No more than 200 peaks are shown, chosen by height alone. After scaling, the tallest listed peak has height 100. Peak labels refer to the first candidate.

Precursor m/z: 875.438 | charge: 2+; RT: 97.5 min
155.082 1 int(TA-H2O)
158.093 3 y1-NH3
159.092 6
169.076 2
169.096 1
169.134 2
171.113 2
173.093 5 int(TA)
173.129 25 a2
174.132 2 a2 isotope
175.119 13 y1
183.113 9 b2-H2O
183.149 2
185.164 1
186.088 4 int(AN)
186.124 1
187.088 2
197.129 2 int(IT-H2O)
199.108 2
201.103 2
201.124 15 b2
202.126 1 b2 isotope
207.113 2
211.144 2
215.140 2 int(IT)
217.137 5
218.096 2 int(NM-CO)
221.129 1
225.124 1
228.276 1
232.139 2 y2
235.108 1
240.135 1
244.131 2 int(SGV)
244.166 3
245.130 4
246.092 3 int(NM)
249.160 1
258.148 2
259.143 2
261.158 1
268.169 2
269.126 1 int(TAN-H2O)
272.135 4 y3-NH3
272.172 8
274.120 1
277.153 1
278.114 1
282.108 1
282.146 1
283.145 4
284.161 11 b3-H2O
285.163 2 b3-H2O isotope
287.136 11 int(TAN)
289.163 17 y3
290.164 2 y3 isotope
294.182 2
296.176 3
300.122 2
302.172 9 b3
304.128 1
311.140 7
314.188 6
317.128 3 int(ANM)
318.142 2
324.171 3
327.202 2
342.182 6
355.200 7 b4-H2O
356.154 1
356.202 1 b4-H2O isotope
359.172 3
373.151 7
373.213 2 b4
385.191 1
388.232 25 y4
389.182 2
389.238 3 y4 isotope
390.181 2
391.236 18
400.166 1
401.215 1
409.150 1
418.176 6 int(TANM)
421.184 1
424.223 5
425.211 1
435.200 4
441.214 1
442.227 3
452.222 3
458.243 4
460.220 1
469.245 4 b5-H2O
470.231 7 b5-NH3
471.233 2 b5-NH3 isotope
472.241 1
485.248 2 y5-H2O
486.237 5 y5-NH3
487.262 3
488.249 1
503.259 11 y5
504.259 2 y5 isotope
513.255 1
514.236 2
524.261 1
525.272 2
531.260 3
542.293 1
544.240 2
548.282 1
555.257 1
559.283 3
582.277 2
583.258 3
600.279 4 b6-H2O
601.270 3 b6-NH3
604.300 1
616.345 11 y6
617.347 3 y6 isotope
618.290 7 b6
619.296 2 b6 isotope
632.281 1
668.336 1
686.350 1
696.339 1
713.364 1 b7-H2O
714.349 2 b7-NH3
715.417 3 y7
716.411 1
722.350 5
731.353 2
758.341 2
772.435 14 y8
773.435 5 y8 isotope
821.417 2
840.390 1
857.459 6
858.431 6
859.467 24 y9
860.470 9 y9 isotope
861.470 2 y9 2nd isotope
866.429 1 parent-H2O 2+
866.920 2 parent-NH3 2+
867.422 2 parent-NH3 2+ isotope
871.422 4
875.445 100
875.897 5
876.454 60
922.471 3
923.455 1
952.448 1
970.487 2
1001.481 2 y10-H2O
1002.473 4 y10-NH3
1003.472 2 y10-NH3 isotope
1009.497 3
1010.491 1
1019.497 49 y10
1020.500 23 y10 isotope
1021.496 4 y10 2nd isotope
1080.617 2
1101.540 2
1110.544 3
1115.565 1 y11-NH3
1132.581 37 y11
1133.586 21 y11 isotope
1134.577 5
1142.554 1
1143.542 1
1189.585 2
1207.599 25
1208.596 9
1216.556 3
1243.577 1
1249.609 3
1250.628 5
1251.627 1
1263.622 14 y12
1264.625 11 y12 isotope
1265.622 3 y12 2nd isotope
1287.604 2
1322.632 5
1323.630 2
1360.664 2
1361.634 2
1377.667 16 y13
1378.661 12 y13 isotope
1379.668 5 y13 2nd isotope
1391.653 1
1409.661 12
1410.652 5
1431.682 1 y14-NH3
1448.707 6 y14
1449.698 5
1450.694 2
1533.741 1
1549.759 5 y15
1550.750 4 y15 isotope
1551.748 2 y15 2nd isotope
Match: SITANMLC(cam)SGVLDVGGR [0.99]
PTMs: carbamidomethylation on C8
Calculated mass: 1748.8549 Da
Matched intensity: 52%
Cleavages seen: 15 of 16
Stretches of unproven order: S1-I2

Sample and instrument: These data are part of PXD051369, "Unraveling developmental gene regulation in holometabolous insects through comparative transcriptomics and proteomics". organism=Bombyx mori. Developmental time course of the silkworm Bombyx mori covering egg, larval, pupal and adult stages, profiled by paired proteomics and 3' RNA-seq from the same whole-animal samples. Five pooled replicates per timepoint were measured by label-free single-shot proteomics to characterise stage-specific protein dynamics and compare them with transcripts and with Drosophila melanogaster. Sample conditions: material: whole animal; time: pupa, day 3 post-pupation; stage: pupa. Protease for the digest: trypsin. The fragmentation method was HCD, and the measurements were made on Orbitrap Exploris 480.